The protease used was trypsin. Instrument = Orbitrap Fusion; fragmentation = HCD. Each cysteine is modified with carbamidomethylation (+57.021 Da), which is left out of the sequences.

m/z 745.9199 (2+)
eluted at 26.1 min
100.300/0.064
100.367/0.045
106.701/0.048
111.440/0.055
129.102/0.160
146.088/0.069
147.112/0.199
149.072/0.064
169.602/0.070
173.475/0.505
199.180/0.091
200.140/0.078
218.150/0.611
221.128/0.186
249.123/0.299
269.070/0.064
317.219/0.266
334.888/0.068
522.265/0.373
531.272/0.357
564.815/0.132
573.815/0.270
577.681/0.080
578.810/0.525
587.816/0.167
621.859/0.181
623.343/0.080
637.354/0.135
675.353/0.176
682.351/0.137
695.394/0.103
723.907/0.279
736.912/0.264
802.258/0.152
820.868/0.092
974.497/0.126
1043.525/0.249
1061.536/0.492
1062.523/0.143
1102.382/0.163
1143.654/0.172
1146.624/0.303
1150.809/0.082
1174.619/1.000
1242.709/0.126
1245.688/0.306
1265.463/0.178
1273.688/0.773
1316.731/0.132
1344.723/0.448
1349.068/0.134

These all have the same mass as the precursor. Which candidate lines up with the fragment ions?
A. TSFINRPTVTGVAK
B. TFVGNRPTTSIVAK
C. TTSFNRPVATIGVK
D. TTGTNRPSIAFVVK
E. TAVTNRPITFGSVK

B, which is TFVGNRPTTSIVAK. b and y ions matched in the spectrum: 9 for A, 17 for B, 5 for C, 4 for D and 4 for E.

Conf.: very strong
Fragment annotation: 129.102 -> y1-H2O+, 147.112 -> y1+, 200.140 -> y2-H2O+, 218.150 -> y2+, 221.128 -> a2+, 249.123 -> b2+, 317.219 -> y3+, 522.265 -> b10-H2O++, 531.272 -> b10++, 578.810 -> b11-H2O++, 587.816 -> b11++, 621.859 -> y12++, 637.354 -> b12++, 675.353 -> b6+, 695.394 -> y13++, 736.912 -> precursor-H2O++, 974.497 -> b9+, 1043.525 -> b10-H2O+, 1061.536 -> b10+, 1143.654 -> y11+, 1146.624 -> a11+, 1174.619 -> b11+, 1242.709 -> y12+, 1245.688 -> a12+, 1273.688 -> b12+, 1316.731 -> a13+, 1344.723 -> b13+